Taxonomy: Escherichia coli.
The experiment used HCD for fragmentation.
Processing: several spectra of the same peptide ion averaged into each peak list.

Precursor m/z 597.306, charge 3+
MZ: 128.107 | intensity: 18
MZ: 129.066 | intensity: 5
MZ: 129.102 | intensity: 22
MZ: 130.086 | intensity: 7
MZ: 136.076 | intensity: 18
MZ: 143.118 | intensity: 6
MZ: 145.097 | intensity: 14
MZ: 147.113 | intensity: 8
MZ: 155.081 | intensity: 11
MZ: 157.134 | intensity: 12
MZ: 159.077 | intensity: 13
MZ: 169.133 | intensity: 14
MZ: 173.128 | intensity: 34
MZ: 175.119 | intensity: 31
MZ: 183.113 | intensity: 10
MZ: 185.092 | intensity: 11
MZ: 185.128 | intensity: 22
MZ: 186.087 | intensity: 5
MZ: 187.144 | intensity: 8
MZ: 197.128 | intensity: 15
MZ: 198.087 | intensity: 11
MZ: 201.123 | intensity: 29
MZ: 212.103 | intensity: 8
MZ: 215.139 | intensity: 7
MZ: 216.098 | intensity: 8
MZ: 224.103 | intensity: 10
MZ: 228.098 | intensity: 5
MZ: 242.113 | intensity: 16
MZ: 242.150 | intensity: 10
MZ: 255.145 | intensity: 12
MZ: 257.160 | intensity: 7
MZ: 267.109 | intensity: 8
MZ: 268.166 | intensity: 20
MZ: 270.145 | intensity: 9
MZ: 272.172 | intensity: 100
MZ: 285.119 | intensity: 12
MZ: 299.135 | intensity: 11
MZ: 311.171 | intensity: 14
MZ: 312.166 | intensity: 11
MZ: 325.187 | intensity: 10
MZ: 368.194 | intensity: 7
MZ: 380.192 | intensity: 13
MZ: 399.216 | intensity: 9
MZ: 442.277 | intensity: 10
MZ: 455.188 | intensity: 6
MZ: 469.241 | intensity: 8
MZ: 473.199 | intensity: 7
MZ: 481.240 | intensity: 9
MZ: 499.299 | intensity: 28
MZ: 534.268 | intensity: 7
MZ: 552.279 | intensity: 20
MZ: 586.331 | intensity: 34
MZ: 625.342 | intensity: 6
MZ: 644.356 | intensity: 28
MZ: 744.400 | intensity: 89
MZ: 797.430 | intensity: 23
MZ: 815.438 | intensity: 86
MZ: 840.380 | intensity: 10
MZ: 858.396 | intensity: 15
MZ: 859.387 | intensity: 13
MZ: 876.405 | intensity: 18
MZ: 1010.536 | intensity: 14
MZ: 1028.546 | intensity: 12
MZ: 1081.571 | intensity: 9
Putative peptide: VTSSNTTAGGVATGSGLGPR
Estimated probability: 99%
Could also be: none in contention
Mods: none | Intensity explained: 63% | From protein: Adenylosuccinate synthetase (purA, P0A7D4) | Residues: 239-258
Explained peaks:
MZ: 128.107 | intensity: 18 | ion: none
MZ: 129.066 | intensity: 5 | ion: internal-AG
MZ: 129.102 | intensity: 22 | ion: none
MZ: 130.086 | intensity: 7 | ion: none
MZ: 136.076 | intensity: 18 | ion: none
MZ: 143.118 | intensity: 6 | ion: none
MZ: 145.097 | intensity: 14 | ion: none
MZ: 147.113 | intensity: 8 | ion: none
MZ: 155.081 | intensity: 11 | ion: internal-GP
MZ: 157.134 | intensity: 12 | ion: none
MZ: 159.077 | intensity: 13 | ion: internal-TG
MZ: 169.133 | intensity: 14 | ion: none
MZ: 173.128 | intensity: 34 | ion: a2
MZ: 175.119 | intensity: 31 | ion: y1
MZ: 183.113 | intensity: 10 | ion: b2-18
MZ: 185.092 | intensity: 11 | ion: none
MZ: 185.128 | intensity: 22 | ion: none
MZ: 186.087 | intensity: 5 | ion: internal-AGG
MZ: 187.144 | intensity: 8 | ion: none
MZ: 197.128 | intensity: 15 | ion: none
MZ: 198.087 | intensity: 11 | ion: internal-NT-18
MZ: 201.123 | intensity: 29 | ion: b2
MZ: 212.103 | intensity: 8 | ion: none
MZ: 215.139 | intensity: 7 | ion: none
MZ: 216.098 | intensity: 8 | ion: internal-NT
MZ: 224.103 | intensity: 10 | ion: none
MZ: 228.098 | intensity: 5 | ion: none
MZ: 242.113 | intensity: 16 | ion: none
MZ: 242.150 | intensity: 10 | ion: none
MZ: 255.145 | intensity: 12 | ion: y2-17
MZ: 257.160 | intensity: 7 | ion: none
MZ: 267.109 | intensity: 8 | ion: none
MZ: 268.166 | intensity: 20 | ion: internal-LGP
MZ: 270.145 | intensity: 9 | ion: b3-18
MZ: 272.172 | intensity: 100 | ion: y2
MZ: 285.119 | intensity: 12 | ion: none
MZ: 299.135 | intensity: 11 | ion: none
MZ: 311.171 | intensity: 14 | ion: none
MZ: 312.166 | intensity: 11 | ion: y3-17
MZ: 325.187 | intensity: 10 | ion: internal-GLGP
MZ: 368.194 | intensity: 7 | ion: none
MZ: 380.192 | intensity: 13 | ion: none
MZ: 399.216 | intensity: 9 | ion: y9-18^2
MZ: 442.277 | intensity: 10 | ion: y4
MZ: 455.188 | intensity: 6 | ion: none
MZ: 469.241 | intensity: 8 | ion: none
MZ: 473.199 | intensity: 7 | ion: none
MZ: 481.240 | intensity: 9 | ion: none
MZ: 499.299 | intensity: 28 | ion: y5
MZ: 534.268 | intensity: 7 | ion: none
MZ: 552.279 | intensity: 20 | ion: none
MZ: 586.331 | intensity: 34 | ion: y6
MZ: 625.342 | intensity: 6 | ion: y7-18
MZ: 644.356 | intensity: 28 | ion: none
MZ: 744.400 | intensity: 89 | ion: y8
MZ: 797.430 | intensity: 23 | ion: y9-18
MZ: 815.438 | intensity: 86 | ion: y9
MZ: 840.380 | intensity: 10 | ion: none
MZ: 858.396 | intensity: 15 | ion: b10-18
MZ: 859.387 | intensity: 13 | ion: b10-17
MZ: 876.405 | intensity: 18 | ion: b10
MZ: 1010.536 | intensity: 14 | ion: y12-18
MZ: 1028.546 | intensity: 12 | ion: y12
MZ: 1081.571 | intensity: 9 | ion: y13-18